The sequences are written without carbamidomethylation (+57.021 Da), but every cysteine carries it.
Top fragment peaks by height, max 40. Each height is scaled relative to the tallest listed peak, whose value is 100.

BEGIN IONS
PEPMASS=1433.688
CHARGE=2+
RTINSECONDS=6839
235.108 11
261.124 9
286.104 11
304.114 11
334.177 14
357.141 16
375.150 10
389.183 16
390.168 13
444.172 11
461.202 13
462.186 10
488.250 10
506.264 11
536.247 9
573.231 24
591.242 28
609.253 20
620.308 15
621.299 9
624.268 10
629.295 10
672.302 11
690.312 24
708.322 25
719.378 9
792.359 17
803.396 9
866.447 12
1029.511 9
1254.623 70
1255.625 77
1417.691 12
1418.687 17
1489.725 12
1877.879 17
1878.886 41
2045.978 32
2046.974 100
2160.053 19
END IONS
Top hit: SDTASFVLPAPYEAYPQYFVNMEVK (0.99)
Chemical formula: C134H192N28O40S
Theoretical neutral mass: 2865.3571 Da
Intensity explained: 70%
Order not fixed by the main ion series: S1-T3, P9-A10, P11-A14, P16-Q17, M22-K25
What each peak is: internal SF at 235.108, internal PY at 261.124, b3-H2O at 286.104, b3 at 304.114, internal SFV at 334.177, b4-H2O at 357.141, b4 at 375.150, internal YPQ at 389.183, internal PYE at 390.168, b5-H2O at 444.172, internal APYE at 461.202, b5 at 462.186, y4-H2O at 488.250, y4 at 506.264, b6-H2O at 591.242, b6 at 609.253, y5 at 620.308, internal PYEAY at 624.268, internal PAPYEA at 629.295, b7-H2O at 690.312, b7 at 708.322, y6 at 719.378, b8-H2O at 803.396, y7 at 866.447, y8 at 1029.511, y10 at 1254.623, y10+i at 1255.625, y11 at 1417.691, y11+i at 1418.687, y15 at 1877.879, y17 at 2045.978

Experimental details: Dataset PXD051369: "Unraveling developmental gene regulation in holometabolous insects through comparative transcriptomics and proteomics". Taxonomy: Bombyx mori. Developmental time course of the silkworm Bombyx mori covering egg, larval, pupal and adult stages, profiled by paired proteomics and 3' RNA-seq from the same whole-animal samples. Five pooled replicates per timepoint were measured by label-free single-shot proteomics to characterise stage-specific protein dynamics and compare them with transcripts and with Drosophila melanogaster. Experimental condition: material: whole animal; time: pupa, day 3 post-pupation; stage: pupa. The protease here was trypsin. Tandem mass spectra were obtained on Orbitrap Exploris 480 by means of HCD fragmentation.